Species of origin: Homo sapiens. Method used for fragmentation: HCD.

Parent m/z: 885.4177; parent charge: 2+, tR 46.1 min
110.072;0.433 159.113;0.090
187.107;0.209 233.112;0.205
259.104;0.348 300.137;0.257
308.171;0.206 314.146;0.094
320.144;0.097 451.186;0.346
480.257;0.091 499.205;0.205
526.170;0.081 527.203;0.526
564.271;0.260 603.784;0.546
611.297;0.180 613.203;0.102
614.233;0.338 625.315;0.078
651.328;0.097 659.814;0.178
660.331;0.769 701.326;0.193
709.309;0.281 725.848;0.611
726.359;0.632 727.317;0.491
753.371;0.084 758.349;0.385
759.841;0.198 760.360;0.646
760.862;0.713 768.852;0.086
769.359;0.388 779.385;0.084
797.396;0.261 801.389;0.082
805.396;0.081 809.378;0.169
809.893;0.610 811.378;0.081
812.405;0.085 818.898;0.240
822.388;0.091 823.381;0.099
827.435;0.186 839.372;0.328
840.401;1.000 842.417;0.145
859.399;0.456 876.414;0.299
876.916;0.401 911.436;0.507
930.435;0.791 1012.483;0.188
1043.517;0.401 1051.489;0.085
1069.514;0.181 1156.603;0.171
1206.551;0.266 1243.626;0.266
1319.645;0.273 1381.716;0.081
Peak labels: 110.07 immonium H, 159.11 internal SV-CO, 187.11 internal SV, 233.11 y2, 259.10 b3, 308.17 internal GHL, 320.14 y3, 451.19 y4, 499.21 a5, 527.20 b5, 564.27 y5, 603.78 b12²⁺, 614.23 b6, 651.33 b13-H2O²⁺, 660.33 b13²⁺, 701.33 y6, 709.31 b7-H2O, 725.85 b14²⁺, 727.32 b7, 758.35 y7, 760.36 b15-H2O²⁺, 760.86 b15-NH3²⁺, 769.36 b15²⁺, 809.89 b16-H2O²⁺, 812.41 a8, 818.90 b16²⁺, 822.39 b8-H2O, 823.38 b8-NH3, 840.40 b8, 859.40 y8, 876.41 parent-H2O²⁺, 876.92 parent-NH3²⁺, 911.44 b9, 930.44 y9, 1012.48 b10, 1043.52 y10, 1051.49 b11-H2O, 1069.51 b11, 1156.60 y11, 1206.55 b12, 1243.63 y12, 1319.65 b13
Top candidate: SNGMHSLIATGHLMSVD, probability 99%
Modifications: none
Molecular formula: C73H120N22O25S2
Calculated mass: 1768.8236 Da
Error: -1.6 ppm
Cleavages seen: 13 of 16
Protein: Pre-rRNA-processing protein TSR1 homolog (TSR1, Q2NL82)
Location: 672-688
Organism: Homo sapiens